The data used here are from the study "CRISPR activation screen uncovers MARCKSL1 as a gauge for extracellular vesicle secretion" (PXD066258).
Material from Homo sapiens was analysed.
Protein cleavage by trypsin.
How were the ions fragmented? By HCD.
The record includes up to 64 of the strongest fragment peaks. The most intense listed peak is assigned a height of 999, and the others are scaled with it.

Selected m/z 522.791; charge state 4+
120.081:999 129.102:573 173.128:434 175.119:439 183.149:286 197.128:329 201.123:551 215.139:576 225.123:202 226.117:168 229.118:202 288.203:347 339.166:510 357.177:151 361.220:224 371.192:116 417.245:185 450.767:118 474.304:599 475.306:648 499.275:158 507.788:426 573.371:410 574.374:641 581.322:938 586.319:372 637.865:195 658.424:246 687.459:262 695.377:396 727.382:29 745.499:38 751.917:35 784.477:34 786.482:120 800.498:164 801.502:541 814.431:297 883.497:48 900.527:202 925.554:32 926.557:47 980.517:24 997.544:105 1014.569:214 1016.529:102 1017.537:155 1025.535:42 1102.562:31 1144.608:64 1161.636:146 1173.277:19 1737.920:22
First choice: SKLQEIDIFNNQLKELR, 95%
Modifications: none; Chemical formula: C92H154N26O29; Calculated mass: 2087.1375 Da; Matched intensity: 49%; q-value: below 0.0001; From protein: Intersectin-1 (ITSN1, Q15811); Residues: 595-611; Species: Homo sapiens; Neutral mass: 2087.135 Da
Peak labels: 120.081 imm F, 581.322 y9++, 201.123 int(ID-CO), 175.119 y1+, 507.788 y8++, 695.377 y11++, 586.319 b5+, 288.203 y2+, 814.431 b7+, 658.424 y5+, 1014.569 y8+, 229.118 int(ID), 900.527 y7+, 637.865 y10++, 417.245 y3+, 499.275 y8-NH3++, 1161.636 y9+, 786.482 y6+, 450.767 y7++, 371.192 int(LQE), 997.544 y8-NH3+, 1144.608 y9-NH3+, 883.497 y7-NH3+, 751.917 y12++